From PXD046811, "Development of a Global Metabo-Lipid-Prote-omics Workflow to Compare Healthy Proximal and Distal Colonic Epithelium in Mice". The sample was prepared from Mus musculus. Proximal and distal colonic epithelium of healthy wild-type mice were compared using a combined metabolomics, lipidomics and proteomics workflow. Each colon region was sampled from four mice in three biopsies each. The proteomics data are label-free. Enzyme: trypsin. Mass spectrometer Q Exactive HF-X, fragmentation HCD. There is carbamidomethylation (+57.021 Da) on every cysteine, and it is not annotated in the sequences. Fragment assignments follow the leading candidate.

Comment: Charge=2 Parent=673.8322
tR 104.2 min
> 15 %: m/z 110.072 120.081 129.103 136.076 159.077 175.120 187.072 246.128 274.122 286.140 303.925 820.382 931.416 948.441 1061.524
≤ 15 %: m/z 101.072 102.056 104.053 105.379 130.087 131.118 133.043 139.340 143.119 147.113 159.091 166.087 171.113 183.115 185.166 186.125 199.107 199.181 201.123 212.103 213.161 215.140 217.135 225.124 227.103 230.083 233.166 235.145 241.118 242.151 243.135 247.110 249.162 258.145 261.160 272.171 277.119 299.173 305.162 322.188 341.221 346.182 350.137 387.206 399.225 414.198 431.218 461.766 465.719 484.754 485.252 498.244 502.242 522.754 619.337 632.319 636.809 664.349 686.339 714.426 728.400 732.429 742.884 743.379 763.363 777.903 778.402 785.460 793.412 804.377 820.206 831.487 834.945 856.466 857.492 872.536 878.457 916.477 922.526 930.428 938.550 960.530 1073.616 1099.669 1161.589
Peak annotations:
mz,ion
286.140,b3
820.382,y6
187.072,b2
948.441,y7
1061.524,y8
120.081,Imm-F
136.076,Imm-Y
175.120,y1
159.077,a2
931.416,y7-NH3
632.319,y4
763.363,y5
399.225,b4
185.166,internal VL-CO
485.252,y3
242.151,internal LQ
258.145,a3
213.161,internal VL
322.188,y2
101.072,Imm-Q
143.119,internal AV-CO
104.053,Imm-M
522.754,y8-NH3++
171.113,internal AV
305.162,y2-NH3
341.221,internal VLQ
299.173,internal LQG
Top hit: DAVLQGMFYFR [near certain]
Mods: none
Explained intensity: 61%
Backbone bonds with an ion: 9 of 10
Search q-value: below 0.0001
Species: Mus musculus
Order not fixed by the main ion series: D1-A2